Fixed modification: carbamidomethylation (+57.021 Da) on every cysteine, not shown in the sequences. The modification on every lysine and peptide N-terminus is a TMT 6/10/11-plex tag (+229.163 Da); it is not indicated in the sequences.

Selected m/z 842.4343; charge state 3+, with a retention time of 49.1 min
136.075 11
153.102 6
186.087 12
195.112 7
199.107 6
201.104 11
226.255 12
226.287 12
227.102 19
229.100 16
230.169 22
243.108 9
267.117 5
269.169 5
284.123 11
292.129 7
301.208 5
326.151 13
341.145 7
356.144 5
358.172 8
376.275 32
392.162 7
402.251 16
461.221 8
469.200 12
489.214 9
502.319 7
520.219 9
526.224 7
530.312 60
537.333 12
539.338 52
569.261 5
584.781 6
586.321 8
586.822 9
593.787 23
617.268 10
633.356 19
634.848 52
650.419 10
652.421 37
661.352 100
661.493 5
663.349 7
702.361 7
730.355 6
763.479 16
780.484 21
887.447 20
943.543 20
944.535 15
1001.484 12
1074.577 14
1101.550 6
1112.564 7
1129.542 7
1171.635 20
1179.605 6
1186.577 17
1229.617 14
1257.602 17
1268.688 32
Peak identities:
- 136.08: Y immonium
- 186.09: int GQ
- 195.11: int PP
- 199.11: int PE-CO
- 201.10: int MP-CO
- 227.10: int PE
- 229.10: int MP
- 230.17: whole tag
- 243.11: int GGQ
- 284.12: int PEG
- 292.13: int YQ
- 301.21: b1+
- 326.15: int PPM
- 341.15: int PEGG
- 376.28: y1+
- 392.16: int PMY
- 402.25: b2+
- 469.20: int PEGGQ
- 489.21: int PPMY
- 502.32: a3+
- 520.22: int PMYQ
- 526.22: int PEGGQG
- 530.31: b3+
- 539.34: y2+
- 586.32: y7++
- 586.82: y7++ M+1
- 633.36: a4+
- 634.85: y8++
- 652.42: y3+
- 661.35: b4+
- 730.36: int PPMYQL
- 780.48: y4+
- 887.45: b6+
- 943.54: y5+
- 1001.48: b8+
- 1074.58: y6+
- 1101.55: a9+
- 1129.54: b9+
- 1171.64: y7+
- 1186.58: b10+
- 1229.62: a11+
- 1257.60: b11+
- 1268.69: y8+
Plausible peptides:
* ATQMPEGGQGAPPMYQLYK 99%
Mods: only the fixed ones | Cleavages seen: 16 of 18 | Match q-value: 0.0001 | Protein match: DNA-dependent protein kinase catalytic subunit (PRKDC, P78527) | Observed mass: 2524.281 Da | Residues whose order the peaks leave open: P5-E6

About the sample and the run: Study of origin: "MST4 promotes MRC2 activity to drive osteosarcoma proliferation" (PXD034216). Species sampled: Homo sapiens. The peptides come from proteins digested with trypsin. Acquisition details: instrument Orbitrap Fusion, fragmentation HCD.